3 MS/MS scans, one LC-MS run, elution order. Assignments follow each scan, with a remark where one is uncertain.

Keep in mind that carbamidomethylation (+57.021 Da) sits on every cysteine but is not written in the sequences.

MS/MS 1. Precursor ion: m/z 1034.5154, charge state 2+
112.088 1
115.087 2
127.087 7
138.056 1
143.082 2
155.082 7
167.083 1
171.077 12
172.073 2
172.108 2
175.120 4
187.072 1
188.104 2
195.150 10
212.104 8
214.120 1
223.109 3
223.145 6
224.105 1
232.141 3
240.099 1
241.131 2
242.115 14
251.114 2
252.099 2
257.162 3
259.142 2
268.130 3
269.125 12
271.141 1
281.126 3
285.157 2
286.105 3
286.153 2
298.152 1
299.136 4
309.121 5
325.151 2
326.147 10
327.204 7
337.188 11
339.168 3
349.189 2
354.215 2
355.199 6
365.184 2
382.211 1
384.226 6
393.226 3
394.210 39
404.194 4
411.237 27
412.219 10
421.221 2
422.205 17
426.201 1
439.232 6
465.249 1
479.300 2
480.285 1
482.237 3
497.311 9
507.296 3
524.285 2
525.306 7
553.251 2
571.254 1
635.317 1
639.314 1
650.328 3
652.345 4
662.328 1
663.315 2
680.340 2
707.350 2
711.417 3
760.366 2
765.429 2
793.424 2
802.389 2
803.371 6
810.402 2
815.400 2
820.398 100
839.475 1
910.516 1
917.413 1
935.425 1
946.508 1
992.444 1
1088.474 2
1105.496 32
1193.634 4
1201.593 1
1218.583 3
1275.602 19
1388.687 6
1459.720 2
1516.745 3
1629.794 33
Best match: GPNGLP[+15.9949]GAIGLP[+15.9949]GDP[+15.9949]GPASYGR (0.90)
Calculated mass: 2067.0021 Da
Share of listed intensity explained: 72%
From protein: Collagen alpha-1(IX) chain (COL9A1, P20849)
Annotation:
175.120 → y(1)
232.141 → y(2)
482.237 → y(4)
650.328 → y(6)
707.350 → y(7)
820.398 → y(8)
935.425 → y(9)
992.444 → y(10)
1105.496 → y(11)
553.251 → y(11)^2
1218.583 → y(12)
1275.602 → y(13)
1388.687 → y(14)
1459.720 → y(15)
1516.745 → y(16)
1629.794 → y(17)
815.400 → y(17)^2
155.082 → b(2)
269.125 → b(3)
326.147 → b(4)
439.232 → b(5)
680.340 → b(8)
793.424 → b(9)
802.389 → y(8)-18
803.371 → y(8)-17
917.413 → y(9)-18
1088.474 → y(11)-17
251.114 → b(3)-18
252.099 → b(3)-17
309.121 → b(4)-17
421.221 → b(5)-18
422.205 → b(5)-17
662.328 → b(8)-18
663.315 → b(8)-17
946.508 → b(11)-17
127.087 → a(2)
241.131 → a(3)
298.152 → a(4)
411.237 → a(5)
652.345 → a(8)
765.429 → a(9)
143.082 → internal P[+15.9949]G-28
171.077 → internal P[+15.9949]G
172.073 → internal NG
212.104 → internal PN
242.115 → internal P[+15.9949]GA
268.130 → internal P[+15.9949]GP
285.157 → internal NGL
286.105 → internal P[+15.9949]GD
339.168 → internal P[+15.9949]GPA
355.199 → internal LP[+15.9949]GA
382.211 → internal PNGL
412.219 → internal P[+15.9949]GAIG
426.201 → internal P[+15.9949]GPAS
525.306 → internal P[+15.9949]GAIGL
112.088 → imm(R-17)

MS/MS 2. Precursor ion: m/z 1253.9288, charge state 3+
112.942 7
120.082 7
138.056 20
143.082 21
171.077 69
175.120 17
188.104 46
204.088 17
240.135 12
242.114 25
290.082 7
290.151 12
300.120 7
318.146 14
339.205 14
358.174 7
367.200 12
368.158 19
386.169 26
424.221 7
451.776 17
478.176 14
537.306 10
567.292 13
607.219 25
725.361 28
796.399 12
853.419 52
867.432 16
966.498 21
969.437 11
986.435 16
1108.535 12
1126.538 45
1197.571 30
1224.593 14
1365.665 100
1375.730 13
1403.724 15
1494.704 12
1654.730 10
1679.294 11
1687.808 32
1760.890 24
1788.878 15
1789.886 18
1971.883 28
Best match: GSP[+15.9949]GAP[+15.9949]GEAGRP[+15.9949]GLP[+15.9949]GPVGLP[+15.9949]GFCEPAACLGASAYASAR (0.30)
Annotation:
175.120 → y(1)
567.292 → y(5)
725.361 → y(7)
796.399 → y(8)
853.419 → y(9)
966.498 → y(10)
1126.538 → y(11)
1197.571 → y(12)
1494.704 → y(15)
1654.730 → y(16)
1971.883 → y(19)
986.435 → y(19)^2
1687.808 → y(34)^2
386.169 → b(5)
969.437 → b(11)
1788.878 → b(20)
1108.535 → y(11)-18
1679.294 → y(34)-17^2
368.158 → b(5)-18
358.174 → a(5)
1760.890 → a(20)
143.082 → internal AA
171.077 → internal P[+15.9949]G
240.135 → internal PAA
242.114 → internal P[+15.9949]GA
290.082 → internal CE
300.120 → internal P[+15.9949]GE
318.146 → internal P[+15.9949]GF
367.200 → internal P[+15.9949]GPV
424.221 → internal P[+15.9949]GPVG
478.176 → internal P[+15.9949]GFC
537.306 → internal P[+15.9949]GPVGL
607.219 → internal P[+15.9949]GFCE
120.082 → imm(F)
1789.886 → b(20) isotope

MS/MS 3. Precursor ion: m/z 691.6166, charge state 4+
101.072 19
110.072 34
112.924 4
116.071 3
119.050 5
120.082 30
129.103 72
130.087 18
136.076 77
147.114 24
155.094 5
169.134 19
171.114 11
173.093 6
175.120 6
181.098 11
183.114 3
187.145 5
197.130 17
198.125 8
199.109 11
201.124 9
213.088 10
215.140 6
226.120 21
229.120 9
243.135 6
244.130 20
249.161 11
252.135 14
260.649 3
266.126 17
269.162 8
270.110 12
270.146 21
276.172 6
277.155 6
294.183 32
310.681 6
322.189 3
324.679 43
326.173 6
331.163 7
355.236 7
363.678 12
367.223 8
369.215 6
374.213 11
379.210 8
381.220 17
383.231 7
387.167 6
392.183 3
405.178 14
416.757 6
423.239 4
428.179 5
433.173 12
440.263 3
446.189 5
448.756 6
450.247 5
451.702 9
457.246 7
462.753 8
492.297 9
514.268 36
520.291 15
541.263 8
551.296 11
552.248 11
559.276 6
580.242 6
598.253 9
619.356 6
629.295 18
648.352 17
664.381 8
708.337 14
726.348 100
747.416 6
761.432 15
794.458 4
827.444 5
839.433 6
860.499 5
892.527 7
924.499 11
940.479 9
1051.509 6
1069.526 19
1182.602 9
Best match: VPTAIHQLYLDSN[+0.9840]KIETIPN[+0.9840]GYFK (0.75); VPTAIHQLYLDSNKIETIPN[+0.9840]GYFK isolated at M+1 (0.10)
The 1 Da shift has two readings: isotope or deamidation.
From protein: Prolargin (PRELP, P51888)
Annotation, assuming the first:
147.114 → y(1)
294.183 → y(2)
457.246 → y(3)
514.268 → y(4)
629.295 → y(5)
726.348 → y(6)
363.678 → y(6)^2
839.433 → y(7)
940.479 → y(8)
1069.526 → y(9)
1182.602 → y(10)
197.130 → b(2)
369.215 → b(4)
619.356 → b(6)
747.416 → b(7)
374.213 → b(7)^2
860.499 → b(8)
129.103 → y(1)-18
130.087 → y(1)-17
276.172 → y(2)-18
277.155 → y(2)-17
1051.509 → y(9)-18
169.134 → a(2)
171.114 → internal PT-28
173.093 → internal TA
181.098 → internal PT-18
187.145 → internal TI-28
199.109 → internal PT
201.124 → internal LD-28
213.088 → internal PN[+0.9840]
215.140 → internal TI
229.120 → internal LD
243.135 → internal IE
244.130 → internal N[+0.9840]K
252.135 → internal PTA-18
266.126 → internal HQ
270.110 → internal PN[+0.9840]G
270.146 → internal PTA
322.189 → internal AIH
326.173 → internal IPN[+0.9840]
331.163 → internal SN[+0.9840]K
379.210 → internal IHQ
383.231 → internal PTAI
392.183 → internal YLD
423.239 → internal TAIH
433.173 → internal PN[+0.9840]GY
446.189 → internal DSN[+0.9840]K
450.247 → internal AIHQ
492.297 → internal IHQL
520.291 → internal PTAIH
580.242 → internal PN[+0.9840]GYF
648.352 → internal PTAIHQ
101.072 → imm(Q)
110.072 → imm(H)
120.082 → imm(F)
136.076 → imm(Y)

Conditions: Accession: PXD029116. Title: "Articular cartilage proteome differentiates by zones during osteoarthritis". The sample material stems from Homo sapiens. Laser microdissection of cartilage zones, in situ trypsin digestion with RapiGest, label-free data-dependent LC-MS/MS on Q Exactive with Dionex Ultimate 3000 nanoLC. Recorded for this sample: material: articular cartilage; extract: deep zone. The sample was digested using trypsin. These spectra were measured on Q Exactive.